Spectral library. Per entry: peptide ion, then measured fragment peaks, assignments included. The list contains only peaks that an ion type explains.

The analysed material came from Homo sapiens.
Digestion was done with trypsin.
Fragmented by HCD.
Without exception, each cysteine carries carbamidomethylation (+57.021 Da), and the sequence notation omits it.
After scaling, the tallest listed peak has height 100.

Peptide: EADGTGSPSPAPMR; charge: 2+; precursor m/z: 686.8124
{157.0968, 3} int SP-CO
{158.0920, 2} y(1)-NH3
{159.0760, 3} int GT
{173.0921, 11} a(2)
{175.1192, 15} y(1)
{183.0765, 12} b(2)-H2O
{185.0916, 3} int SP
{187.0708, 3} int AD
{201.0870, 4} b(2)
{228.0977, 5} int TGS-H2O
{244.0920, 3} int ADG
{246.1079, 2} int TGS
{256.0931, 6} int DGT-H2O
{274.1029, 3} int DGT
{288.1187, 3} a(3)
{298.1037, 11} b(3)-H2O
{329.1442, 2} int GSPS
{353.1808, 3} int PSPA
{355.1249, 4} b(4)-H2O
{386.1856, 9} y(3)-NH3
{403.2119, 17} y(3)
{456.1728, 7} b(5)-H2O
{474.2495, 4} y(4)
{554.2749, 3} y(5)-NH3
{571.3026, 25} y(5)
{600.2254, 4} b(7)-H2O
{658.3336, 9} y(6)
{737.3746, 3} y(7)-H2O
{738.3611, 3} y(7)-NH3
{755.3867, 100} y(7)
{842.4196, 21} y(8)
{881.4288, 4} y(9)-H2O
{899.4402, 50} y(9)
{982.4795, 3} y(10)-H2O
{1000.4877, 11} y(10)
{1039.5007, 3} y(11)-H2O
{1057.5101, 17} y(11)
{1154.5238, 3} y(12)-H2O
{1172.5339, 16} y(12)
Conf.: almost certain, 99%

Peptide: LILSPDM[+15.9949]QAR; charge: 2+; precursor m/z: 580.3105
{158.0929, 2} y(1)-NH3
{173.1292, 8} int LS-CO
{175.1193, 8} y(1)
{185.0923, 2} int SP
{199.1812, 100} a(2)
{201.1242, 14} int LS
{213.0873, 3} int PD
{227.1760, 60} b(2)
{246.1571, 2} y(2)
{296.1977, 3} int ILS-H2O
{314.2078, 3} int ILS
{335.1702, 10} y(6)-CH4SO++
{340.2609, 2} b(3)
{367.1698, 42} y(6)++
{374.2141, 2} y(3)
{410.6836, 2} y(7)++
{457.2528, 23} y(4)-CH4SO
{467.2256, 2} y(8)++
{521.2525, 13} y(4)
{572.2833, 6} y(5)-CH4SO
{636.2772, 9} y(5)
{669.3323, 43} y(6)-CH4SO
{733.3328, 42} y(6)
{756.3668, 35} y(7)-CH4SO
{820.3630, 36} y(7)
{869.4518, 46} y(8)-CH4SO
{933.4486, 35} y(8)
Conf.: almost certain, 99%

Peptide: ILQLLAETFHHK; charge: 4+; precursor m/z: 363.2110
{110.0713, 18} imm(H)
{120.0807, 13} imm(F)
{129.1024, 14} y(1)-H2O
{130.0863, 5} y(1)-NH3
{147.1126, 5} y(1)
{173.0925, 36} int AE-CO
{199.1803, 26} a(2)
{201.0873, 31} int AE
{214.1541, 4} int LQ-CO
{227.1750, 23} b(2)
{242.1502, 18} int LQ
{266.1612, 21} y(2)-H2O
{275.1258, 14} int HH
{284.1716, 24} y(2)
{302.1351, 4} int AET
{335.1772, 18} y(5)++
{338.2066, 5} b(3)-NH3
{355.2340, 100} b(3)
{386.1821, 18} int TFH
{390.6926, 25} y(6)-H2O++
{403.2207, 3} y(3)-H2O
{421.2314, 17} y(3)
{426.2110, 16} y(7)-H2O++
{435.2180, 30} y(7)++
{468.3161, 13} b(4)
{523.2368, 4} int TFHH
{568.2993, 15} y(4)
{669.3423, 37} y(5)
{798.3853, 6} y(6)
{869.4252, 7} y(7)
Conf.: almost certain, 99%